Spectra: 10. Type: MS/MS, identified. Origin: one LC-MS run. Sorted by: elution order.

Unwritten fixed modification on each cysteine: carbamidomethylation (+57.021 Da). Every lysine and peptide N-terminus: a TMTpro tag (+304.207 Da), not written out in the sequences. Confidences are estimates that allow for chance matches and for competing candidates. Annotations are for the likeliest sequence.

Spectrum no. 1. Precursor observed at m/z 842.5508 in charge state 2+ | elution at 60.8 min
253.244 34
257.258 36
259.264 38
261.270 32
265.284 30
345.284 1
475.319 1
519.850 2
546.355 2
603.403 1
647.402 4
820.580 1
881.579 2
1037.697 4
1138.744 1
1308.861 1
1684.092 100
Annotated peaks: 1037.70 = y(4); 1138.74 = y(5); 1308.86 = y(7); 475.32 = b(2); 546.36 = b(3); 647.40 = b(4); 1684.09 = p
Best match: AVATPGKK
Assignment confidence: 85%
Other contenders: none found
Mods: only the fixed ones

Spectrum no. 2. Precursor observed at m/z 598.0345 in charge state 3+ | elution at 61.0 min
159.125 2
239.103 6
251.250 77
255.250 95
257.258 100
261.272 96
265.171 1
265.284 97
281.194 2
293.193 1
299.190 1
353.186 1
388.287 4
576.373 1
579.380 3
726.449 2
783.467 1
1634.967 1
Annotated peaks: 579.38 = y(2); 726.45 = y(3); 783.47 = y(4)
Best match: KGSQGFQK
Assignment confidence: 90%
Other contenders: none found
Mods: only the fixed ones

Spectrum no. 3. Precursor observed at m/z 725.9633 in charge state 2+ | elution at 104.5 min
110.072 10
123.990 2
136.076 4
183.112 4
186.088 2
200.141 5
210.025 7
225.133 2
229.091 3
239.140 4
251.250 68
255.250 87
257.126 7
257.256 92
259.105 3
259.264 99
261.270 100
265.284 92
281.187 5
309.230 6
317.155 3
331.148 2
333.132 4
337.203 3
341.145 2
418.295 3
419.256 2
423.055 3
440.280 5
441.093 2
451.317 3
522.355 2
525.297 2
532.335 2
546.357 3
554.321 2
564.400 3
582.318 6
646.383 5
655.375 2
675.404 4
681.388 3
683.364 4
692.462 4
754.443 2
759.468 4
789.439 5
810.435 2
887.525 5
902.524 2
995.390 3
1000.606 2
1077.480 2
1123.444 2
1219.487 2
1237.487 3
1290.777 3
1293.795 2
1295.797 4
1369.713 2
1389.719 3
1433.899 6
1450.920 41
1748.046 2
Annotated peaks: 451.32 = y(1); 564.40 = y(2); 692.46 = y(3); 419.26 = b(1); 532.34 = b(2); 646.38 = b(3); 759.47 = b(4); 887.53 = b(5); 1000.61 = b(6); 1450.92 = p
Best match: NLNLQLK
Assignment confidence: 90%
Other contenders: none found
Mods: only the fixed ones

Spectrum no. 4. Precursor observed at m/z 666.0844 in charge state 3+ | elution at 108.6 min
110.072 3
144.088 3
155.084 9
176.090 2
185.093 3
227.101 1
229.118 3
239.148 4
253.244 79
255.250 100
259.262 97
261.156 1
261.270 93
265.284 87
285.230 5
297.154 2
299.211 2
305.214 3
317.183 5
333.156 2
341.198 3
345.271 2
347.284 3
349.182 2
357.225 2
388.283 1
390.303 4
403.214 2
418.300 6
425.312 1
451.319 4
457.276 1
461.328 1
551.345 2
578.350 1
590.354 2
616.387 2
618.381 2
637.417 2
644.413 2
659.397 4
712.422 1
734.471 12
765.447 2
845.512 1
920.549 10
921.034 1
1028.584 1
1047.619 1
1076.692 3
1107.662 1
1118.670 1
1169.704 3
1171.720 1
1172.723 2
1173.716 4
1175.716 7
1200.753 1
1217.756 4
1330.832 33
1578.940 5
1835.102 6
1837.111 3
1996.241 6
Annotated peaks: 451.32 = y(1); 637.42 = y(3); 734.47 = y(4); 920.55 = y(5); 1578.94 = y(8); 418.30 = b(1); 1076.69 = b(4); 390.30 = a(1); 1996.24 = p; 305.21 = tag ion
Best match: LPEKWPSVK
Assignment confidence: 90%
Other contenders: none found
Mods: only the fixed ones

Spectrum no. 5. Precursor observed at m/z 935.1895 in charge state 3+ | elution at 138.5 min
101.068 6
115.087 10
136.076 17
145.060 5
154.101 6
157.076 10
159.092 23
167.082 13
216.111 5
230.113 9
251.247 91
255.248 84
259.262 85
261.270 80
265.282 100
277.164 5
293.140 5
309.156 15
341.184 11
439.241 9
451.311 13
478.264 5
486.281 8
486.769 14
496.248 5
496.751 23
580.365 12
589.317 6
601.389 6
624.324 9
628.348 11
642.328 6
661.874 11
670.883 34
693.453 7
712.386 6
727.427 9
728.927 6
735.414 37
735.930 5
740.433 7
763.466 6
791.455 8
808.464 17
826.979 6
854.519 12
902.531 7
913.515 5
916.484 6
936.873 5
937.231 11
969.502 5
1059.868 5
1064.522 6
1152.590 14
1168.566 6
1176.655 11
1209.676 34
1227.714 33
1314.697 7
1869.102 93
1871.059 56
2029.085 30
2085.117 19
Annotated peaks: 451.31 = y(1); 580.37 = y(2); 693.45 = y(3); 808.46 = y(4); 628.35 = b(2); 854.52 = b(4); 670.88 = b(9)²⁺; 727.43 = b(10)²⁺; 791.46 = b(11)²⁺; 826.98 = b(12)²⁺; 1209.68 = b(8)-H2O; 661.87 = b(9)-H2O²⁺; 159.09 = W immonium
Best match: HWIISGQTLLQASQQDLEK
Assignment confidence: 99%
Other contenders: none found
Mods: only the fixed ones

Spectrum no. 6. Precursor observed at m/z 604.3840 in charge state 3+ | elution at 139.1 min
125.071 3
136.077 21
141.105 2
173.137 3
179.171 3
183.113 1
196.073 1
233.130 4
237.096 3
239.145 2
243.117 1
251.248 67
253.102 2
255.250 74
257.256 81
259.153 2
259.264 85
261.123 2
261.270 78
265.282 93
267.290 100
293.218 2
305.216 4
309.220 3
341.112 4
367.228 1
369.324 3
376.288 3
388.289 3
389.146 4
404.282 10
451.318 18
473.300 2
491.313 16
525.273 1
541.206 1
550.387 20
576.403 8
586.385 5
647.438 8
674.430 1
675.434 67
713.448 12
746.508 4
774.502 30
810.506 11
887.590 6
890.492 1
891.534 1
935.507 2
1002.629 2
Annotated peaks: 451.32 = y(1); 550.39 = y(2); 713.45 = y(3); 810.51 = y(4); 404.28 = b(1); 491.31 = b(2); 675.43 = b(4); 774.50 = b(5); 887.59 = b(6); 473.30 = b(2)-H2O; 586.39 = b(3)-H2O; 376.29 = a(1); 576.40 = a(3); 647.44 = a(4); 746.51 = a(5); 136.08 = Y immonium; 305.22 = tag ion
Best match: VSLAVLNPYVK
Assignment confidence: 99%
Other contenders: none found
Mods: only the fixed ones

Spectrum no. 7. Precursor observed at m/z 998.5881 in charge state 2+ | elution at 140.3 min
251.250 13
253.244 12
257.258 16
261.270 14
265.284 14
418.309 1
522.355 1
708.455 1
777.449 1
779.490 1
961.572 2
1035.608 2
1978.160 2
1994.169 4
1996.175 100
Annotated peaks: 522.36 = y(2); 708.46 = y(4); 779.49 = y(5); 1035.61 = y(7); 777.45 = b(4); 961.57 = b(6); 1996.18 = p
Best match: IVMEAIQQASVAK
Assignment confidence: 90%
Other contenders: none found
Mods: only the fixed ones

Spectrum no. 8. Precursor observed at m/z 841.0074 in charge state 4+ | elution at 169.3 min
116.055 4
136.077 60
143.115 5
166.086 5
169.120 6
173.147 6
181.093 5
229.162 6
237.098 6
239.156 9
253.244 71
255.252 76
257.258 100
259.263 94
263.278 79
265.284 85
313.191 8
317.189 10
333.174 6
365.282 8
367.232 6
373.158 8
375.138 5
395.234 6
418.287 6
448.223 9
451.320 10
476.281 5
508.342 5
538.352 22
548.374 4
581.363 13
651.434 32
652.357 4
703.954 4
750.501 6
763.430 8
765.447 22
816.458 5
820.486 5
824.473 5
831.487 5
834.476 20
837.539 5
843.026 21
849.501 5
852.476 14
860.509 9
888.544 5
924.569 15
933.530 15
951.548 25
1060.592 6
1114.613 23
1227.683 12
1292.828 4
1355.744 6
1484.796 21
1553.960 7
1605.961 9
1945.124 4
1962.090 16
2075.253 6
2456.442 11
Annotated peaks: 451.32 = y(1); 508.34 = y(2); 765.45 = y(5); 581.36 = y(9)²⁺; 1060.59 = b(8); 1605.96 = b(10); 860.51 = b(11)²⁺
Best match: ELTGLGNALKNPLGNVGLLIGEAGK
Assignment confidence: 90%
Other contenders: none found
Mods: only the fixed ones

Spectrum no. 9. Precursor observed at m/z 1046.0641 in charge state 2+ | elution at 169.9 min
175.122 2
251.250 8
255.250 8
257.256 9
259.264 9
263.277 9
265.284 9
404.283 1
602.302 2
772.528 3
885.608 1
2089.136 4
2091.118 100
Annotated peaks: 175.12 = y(1); 602.30 = y(5); 404.28 = b(1); 772.53 = b(5); 885.61 = b(6); 2091.12 = p
Best match: VIAALLQTMEDQGNQR
Assignment confidence: 90%
Other contenders: none found
Mods: only the fixed ones

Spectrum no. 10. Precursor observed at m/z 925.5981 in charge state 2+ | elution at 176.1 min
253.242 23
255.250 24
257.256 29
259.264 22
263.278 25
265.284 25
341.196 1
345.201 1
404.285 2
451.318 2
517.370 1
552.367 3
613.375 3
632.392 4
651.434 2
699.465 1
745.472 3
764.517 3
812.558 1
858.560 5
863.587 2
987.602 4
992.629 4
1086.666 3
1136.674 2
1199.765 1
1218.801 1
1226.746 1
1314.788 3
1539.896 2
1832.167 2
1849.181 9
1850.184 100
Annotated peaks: 451.32 = y(1); 552.37 = y(2); 651.43 = y(3); 764.52 = y(4); 863.59 = y(5); 992.63 = y(6); 1218.80 = y(8); 404.29 = b(1); 517.37 = b(2); 632.39 = b(3); 745.47 = b(4); 858.56 = b(5); 987.60 = b(6); 1086.67 = b(7); 1199.77 = b(8); 1850.18 = p
Best match: VLDLIEVLVTK
Assignment confidence: 90%
Other contenders: none found
Mods: only the fixed ones

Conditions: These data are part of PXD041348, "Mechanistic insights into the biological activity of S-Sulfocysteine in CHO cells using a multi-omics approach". The sample was sourced from Cricetulus griseus. Experimental condition: run type: fraction series; strain: CHO-K1 GS; material: cells; extract: tryptic peptides, high pH reversed-phase fraction; fraction: fraction 4. Enzyme used for proteolysis: trypsin. Mass spectrometer used: timsTOF Pro.